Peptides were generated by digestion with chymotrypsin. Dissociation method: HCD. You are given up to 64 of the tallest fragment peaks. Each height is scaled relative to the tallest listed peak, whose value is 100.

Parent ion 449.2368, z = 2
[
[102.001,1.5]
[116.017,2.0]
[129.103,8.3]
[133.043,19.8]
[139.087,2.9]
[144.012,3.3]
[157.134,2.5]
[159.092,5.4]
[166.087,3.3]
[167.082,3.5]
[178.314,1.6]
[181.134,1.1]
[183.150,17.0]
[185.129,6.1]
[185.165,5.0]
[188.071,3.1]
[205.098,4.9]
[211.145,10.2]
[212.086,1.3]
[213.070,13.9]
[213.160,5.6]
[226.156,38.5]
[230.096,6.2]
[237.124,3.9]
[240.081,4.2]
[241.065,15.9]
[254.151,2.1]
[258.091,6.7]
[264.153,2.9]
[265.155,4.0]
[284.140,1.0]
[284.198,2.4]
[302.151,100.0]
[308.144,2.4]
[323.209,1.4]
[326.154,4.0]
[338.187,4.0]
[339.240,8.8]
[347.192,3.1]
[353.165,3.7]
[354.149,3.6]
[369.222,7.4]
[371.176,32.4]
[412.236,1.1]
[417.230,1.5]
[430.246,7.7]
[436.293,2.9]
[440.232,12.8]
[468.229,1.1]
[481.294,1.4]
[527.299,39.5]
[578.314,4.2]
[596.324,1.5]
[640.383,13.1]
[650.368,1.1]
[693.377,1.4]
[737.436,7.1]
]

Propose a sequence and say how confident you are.
C[+57.0215]PLPKPW (0.99)

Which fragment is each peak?
  133.043 a(1)
  159.092 Imm-W
  183.150 internal PL-CO
  205.098 y(1)
  211.145 internal PL
  226.156 internal PK
  230.096 a(2)
  240.081 b(2)-H2O
  258.091 b(2)
  264.153 y(4)++
  284.140 y(2)-H2O
  302.151 y(2)
  323.209 internal PKP
  338.187 b(6)-H2O++
  339.240 internal LPK
  347.192 b(6)++
  353.165 b(3)-H2O
  369.222 y(6)++
  371.176 b(3)
  412.236 y(3)-H2O
  430.246 y(3)
  436.293 internal PLPK
  440.232 precursor-H2O++
  468.229 b(4)
  527.299 y(4)
  578.314 b(5)-H2O
  596.324 b(5)
  640.383 y(5)
  693.377 b(6)
  737.436 y(6)